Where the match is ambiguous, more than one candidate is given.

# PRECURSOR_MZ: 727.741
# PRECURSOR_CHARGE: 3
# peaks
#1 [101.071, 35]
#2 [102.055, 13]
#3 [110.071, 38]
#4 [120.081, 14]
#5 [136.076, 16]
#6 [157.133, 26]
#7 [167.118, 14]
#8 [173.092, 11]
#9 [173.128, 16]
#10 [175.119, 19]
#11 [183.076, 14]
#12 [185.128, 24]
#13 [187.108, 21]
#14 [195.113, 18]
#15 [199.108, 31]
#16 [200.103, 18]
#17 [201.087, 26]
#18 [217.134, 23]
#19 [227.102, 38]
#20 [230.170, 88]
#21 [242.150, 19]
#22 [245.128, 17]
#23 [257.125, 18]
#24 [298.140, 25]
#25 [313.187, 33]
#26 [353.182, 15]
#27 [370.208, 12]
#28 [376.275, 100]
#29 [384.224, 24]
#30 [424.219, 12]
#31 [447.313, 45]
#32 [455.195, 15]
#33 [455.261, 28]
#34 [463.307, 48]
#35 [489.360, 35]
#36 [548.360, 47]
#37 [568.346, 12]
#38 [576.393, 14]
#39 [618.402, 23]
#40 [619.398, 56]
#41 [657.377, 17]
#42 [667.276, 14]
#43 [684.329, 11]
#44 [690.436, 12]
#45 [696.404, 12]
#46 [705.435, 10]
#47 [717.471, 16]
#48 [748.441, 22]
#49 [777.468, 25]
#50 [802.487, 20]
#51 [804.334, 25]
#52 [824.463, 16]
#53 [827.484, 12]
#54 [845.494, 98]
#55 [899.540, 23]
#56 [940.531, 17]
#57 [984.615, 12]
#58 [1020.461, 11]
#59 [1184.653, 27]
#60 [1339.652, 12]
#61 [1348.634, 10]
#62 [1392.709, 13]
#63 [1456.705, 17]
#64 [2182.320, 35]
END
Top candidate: ALQAAIQQLAEAQPEATAK[TMT6plex] 99%
Modified residues: a TMT 6/10/11-plex tag on K19
Elemental formula: C92[13C]4H162N25[15N]O31
Calculated mass: 2180.2004 Da
Intensity explained: 47%
Bond coverage: 13 of 18
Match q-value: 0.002
Protein match: Stalled ribosome sensor GCN1 (GCN1, Q92616)
Protein positions: 69-87
Species: Homo sapiens
Neutral mass: 2180.201 Da
Order taken from the database: A1-L2, L9-Q13
Identified fragments: 101.071 is Imm-Q, 102.055 is Imm-E, 157.133 is a2, 167.118 is b2-H2O, 185.128 is b2, 230.170 is intact tag, 298.140 is internal-PEA, 313.187 is b3, 370.208 is internal-IQQ, 376.275 is y1, 384.224 is b4, 447.313 is y2, 455.261 is b5, 548.360 is y3, 568.346 is b6, 619.398 is y4, 696.404 is b7, 748.441 is y5, 824.463 is b8, 827.484 is y6-H2O, 845.494 is y6

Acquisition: This sample is of Homo sapiens origin. Experimental condition: material: esophageal biopsy; multiplexed: Barrett's esophagus, paired adjacent normal and non-Barrett's control biopsies. Proteolysis was carried out with trypsin. Source instrument: Q Exactive HF-X. Fragment m/z values are singly charged equivalents where a charge could be assigned, and as recorded otherwise.